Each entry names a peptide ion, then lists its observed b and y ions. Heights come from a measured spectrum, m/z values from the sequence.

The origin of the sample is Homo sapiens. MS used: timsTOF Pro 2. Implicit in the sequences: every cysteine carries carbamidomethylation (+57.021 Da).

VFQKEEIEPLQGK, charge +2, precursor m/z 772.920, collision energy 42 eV
247.144	89	b2
332.193	54	y3
375.203	46	b3
503.298	8	b4
542.330	100	y5
632.340	51	b5
671.372	74	y6
761.383	41	b6
784.456	29	y7
874.467	9	b7
913.499	99	y8
1003.509	35	b8
1042.542	57	y9
1170.636	7	y10
1213.646	34	b10
1298.695	43	y11
1341.705	38	b11
1398.726	51	b12

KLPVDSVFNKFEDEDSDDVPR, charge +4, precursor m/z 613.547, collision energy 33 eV
272.172	100	y2
339.239	24	b3
371.240	26	y3
402.180	26	y7^2+
438.307	36	b4
486.267	28	y4
553.334	20	b5
601.294	31	y5
640.366	53	b6
688.326	24	y6
726.318	69	y12^2+
739.435	18	b7
760.393	29	b13^2+
783.339	29	y13^2+
803.353	25	y7
824.914	37	b14^2+
856.874	63	y14^2+
882.428	39	b15^2+
886.503	35	b8
906.408	31	y15^2+
932.396	27	y8
1007.437	16	y17^2+
1040.971	40	b18^2+
1047.422	27	y9
1176.465	4	y10
1323.534	24	y11

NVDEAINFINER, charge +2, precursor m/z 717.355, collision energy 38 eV
304.162	32	y2
329.146	37	b3
418.204	22	y3
458.188	39	b4
529.225	39	b5
531.289	27	y4
642.309	29	b6
678.357	73	y5
756.352	29	b7
792.400	100	y6
903.421	28	b8
905.484	32	y7
976.521	48	y8
1016.505	24	b9
1105.564	30	y9
1220.591	73	y10
1319.659	23	y11

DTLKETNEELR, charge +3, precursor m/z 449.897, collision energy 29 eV
288.203	100	y2
417.246	52	y3
458.261	27	b4
509.762	52	y8^2+
546.288	26	y4
587.304	40	b5
660.331	33	y5
761.379	36	y6
890.421	25	y7

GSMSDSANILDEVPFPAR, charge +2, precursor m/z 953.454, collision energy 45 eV
343.209	86	y3
490.277	72	y4
565.192	29	b6
587.330	41	y5
863.356	76	b9
930.468	83	y8
1043.552	56	y9
1270.679	100	y11
1319.578	26	b13
1341.716	41	y12

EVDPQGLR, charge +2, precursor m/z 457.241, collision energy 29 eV
345.224	72	y3
473.283	51	y4
570.336	100	y5
685.363	79	y6
784.431	5	y7

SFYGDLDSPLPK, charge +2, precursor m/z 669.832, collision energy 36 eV
244.166	61	y2
357.250	32	y3
454.302	29	y4
541.334	31	y5
570.219	24	b5
656.361	49	y6
683.304	69	b6
769.445	82	y7
798.330	6	b7
884.472	45	y8
941.494	100	y9
1104.557	43	y10

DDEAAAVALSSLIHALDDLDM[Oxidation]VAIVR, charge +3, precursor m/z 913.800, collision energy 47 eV
360.104	66	b3
431.141	46	b4
502.178	100	b5
573.215	34	b6
672.284	48	b7
704.412	56	y6
1034.559	27	y19^2+
1084.093	56	y20^2+
1155.130	54	y22^2+
1162.577	64	y10
1483.757	91	y13

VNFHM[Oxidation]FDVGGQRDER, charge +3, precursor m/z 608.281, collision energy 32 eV
304.162	67	y2
361.187	82	b3
380.688	72	y6^2+
458.733	100	y8^2+
498.246	63	b4
589.781	88	y10^2+
645.281	32	b5
663.299	35	y11^2+
731.828	53	y12^2+
760.341	35	b13^2+
760.370	97	y6
792.350	7	b6
805.362	57	y13^2+
817.391	54	y7
862.384	36	y14^2+
907.377	47	b7
916.460	42	y8
1006.445	37	b8
1031.486	90	y9
1063.467	39	b9

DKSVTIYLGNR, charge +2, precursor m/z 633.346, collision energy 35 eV
289.162	45	y2
331.161	13	b3
346.183	43	y3
430.230	30	b4
459.267	35	y4
531.277	31	b5
622.331	36	y5
644.361	58	b6
735.415	51	y6
807.425	26	b7
836.462	100	y7
935.531	42	y8
977.530	31	b9
1022.563	55	y9